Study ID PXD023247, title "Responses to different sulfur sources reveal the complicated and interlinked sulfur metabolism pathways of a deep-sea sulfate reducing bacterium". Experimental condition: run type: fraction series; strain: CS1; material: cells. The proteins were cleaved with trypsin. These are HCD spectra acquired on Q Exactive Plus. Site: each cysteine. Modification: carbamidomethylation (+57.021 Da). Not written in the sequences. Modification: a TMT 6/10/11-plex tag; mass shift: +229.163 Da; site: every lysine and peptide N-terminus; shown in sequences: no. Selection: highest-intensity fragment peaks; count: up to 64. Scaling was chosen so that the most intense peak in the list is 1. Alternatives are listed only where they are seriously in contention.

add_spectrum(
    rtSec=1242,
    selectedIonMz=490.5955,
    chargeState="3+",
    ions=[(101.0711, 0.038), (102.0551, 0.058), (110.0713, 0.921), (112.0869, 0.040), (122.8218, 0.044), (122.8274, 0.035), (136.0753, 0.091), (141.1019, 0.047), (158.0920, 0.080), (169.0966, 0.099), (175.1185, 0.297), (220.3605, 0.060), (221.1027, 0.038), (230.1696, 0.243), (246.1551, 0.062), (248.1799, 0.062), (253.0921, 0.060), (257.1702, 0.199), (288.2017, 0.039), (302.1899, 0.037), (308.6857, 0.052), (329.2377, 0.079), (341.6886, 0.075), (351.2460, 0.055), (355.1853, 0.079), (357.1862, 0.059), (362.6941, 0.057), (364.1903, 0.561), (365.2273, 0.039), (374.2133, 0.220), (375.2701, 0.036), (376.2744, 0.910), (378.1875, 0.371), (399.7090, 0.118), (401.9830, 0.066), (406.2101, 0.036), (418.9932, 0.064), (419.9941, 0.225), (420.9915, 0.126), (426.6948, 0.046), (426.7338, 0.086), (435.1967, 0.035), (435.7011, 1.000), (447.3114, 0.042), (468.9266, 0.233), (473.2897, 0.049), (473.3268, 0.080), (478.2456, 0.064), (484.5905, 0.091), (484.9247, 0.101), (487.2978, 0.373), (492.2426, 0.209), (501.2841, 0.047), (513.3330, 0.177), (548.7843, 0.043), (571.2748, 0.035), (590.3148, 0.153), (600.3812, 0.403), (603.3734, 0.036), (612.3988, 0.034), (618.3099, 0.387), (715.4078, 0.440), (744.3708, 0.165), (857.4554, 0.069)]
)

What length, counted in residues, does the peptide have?
Residue count: 10.

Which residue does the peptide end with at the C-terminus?
It is arginine (R).

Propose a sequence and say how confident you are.
VCEHDLIQAR, 0.99

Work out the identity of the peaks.
y1 175.1185, y2 246.1551, y3 374.2133, y4 487.2978, y5 600.3812, y6 715.4078, y7 2+ 426.7338, y9 2+ 571.2748, b1 329.2377, b3 618.3099, b4 2+ 378.1875, b5 2+ 435.7011, b6 2+ 492.2426, b7 2+ 548.7843, y1-NH3 158.0920, y3-NH3 357.1862, b5-H2O 2+ 426.6948, a3 590.3148, parent-H2O 3+ 484.5905, internal HD 253.0921, immonium Q 101.0711, immonium E 102.0551, immonium H 110.0713, immonium R-NH3 112.0869, tag ion 230.1696, parent-H2O 3+ iso1 484.9247